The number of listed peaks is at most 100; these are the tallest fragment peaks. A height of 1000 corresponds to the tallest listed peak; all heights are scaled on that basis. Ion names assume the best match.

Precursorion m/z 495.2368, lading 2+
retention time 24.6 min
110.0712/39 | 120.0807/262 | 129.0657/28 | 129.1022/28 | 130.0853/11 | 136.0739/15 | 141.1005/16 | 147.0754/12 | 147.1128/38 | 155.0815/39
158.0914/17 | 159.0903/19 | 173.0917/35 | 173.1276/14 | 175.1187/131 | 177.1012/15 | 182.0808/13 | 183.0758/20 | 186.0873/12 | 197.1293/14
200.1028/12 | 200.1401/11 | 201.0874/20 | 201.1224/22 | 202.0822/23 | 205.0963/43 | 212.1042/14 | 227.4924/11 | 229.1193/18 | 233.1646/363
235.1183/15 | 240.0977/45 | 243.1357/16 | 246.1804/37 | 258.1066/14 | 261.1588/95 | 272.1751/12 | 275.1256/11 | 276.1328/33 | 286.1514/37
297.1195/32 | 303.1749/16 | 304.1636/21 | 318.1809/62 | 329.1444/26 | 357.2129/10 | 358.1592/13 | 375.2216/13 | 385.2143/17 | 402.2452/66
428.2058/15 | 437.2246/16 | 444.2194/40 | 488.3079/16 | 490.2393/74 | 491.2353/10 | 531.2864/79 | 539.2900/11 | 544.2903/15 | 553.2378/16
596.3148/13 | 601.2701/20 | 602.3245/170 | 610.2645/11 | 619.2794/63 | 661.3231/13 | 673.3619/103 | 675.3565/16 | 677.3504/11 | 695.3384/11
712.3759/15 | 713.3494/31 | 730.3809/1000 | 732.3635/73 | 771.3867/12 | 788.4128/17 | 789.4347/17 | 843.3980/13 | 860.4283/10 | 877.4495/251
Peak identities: y1 +R = 175.1187 | y2 +E = 304.1636 | y3 +W = 490.2393 | y4 +E = 619.2794 | y5 +L = 732.3635 | y6 +Q = 860.4283 | b2 +EQ = 258.1066 | y1-NH3 = 158.0914 | y2-H2O = 286.1514 | y4-H2O = 601.2701 | y6-NH3 = 843.3980 | b2-H2O = 240.0977 | immonium W = 159.0903
Suggested sequence: EQLEWER (confidence 90%)
Modifications: none; Cleavages seen: 6 of 6; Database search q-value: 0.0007; Protein: Protein enabled homolog (ENAH, F1N214); Location: 251-257; Observed mass: 988.459 Da; Residues whose order the peaks leave open: none
Looks chimeric with: LFGAAEVQR, charge 2, m/z 495.77; its peaks: b2 = 261.1588 | y2 = 303.1749 | b3 = 318.1809 | y3 = 402.2452 | y4 = 531.2864 | y5 = 602.3245 | y6 = 673.3619 | y7 = 730.3809 | y8 = 877.4495

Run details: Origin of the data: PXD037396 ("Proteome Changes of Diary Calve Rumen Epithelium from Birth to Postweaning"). Sample organism: Bos taurus. The study follows how the rumen epithelium of dairy calves changes in protein make-up from birth to after weaning. Male Holstein calves were sampled at day 0, 30, 60 and 90 of age, five per age. Their rumen epithelium was profiled by label-free shotgun proteomics. Conditions of this sample: strain: Holstein; material: rumen epithelium. Proteins were subjected to digestion with trypsin. Tandem mass spectra were obtained on Q Exactive HF by means of HCD fragmentation.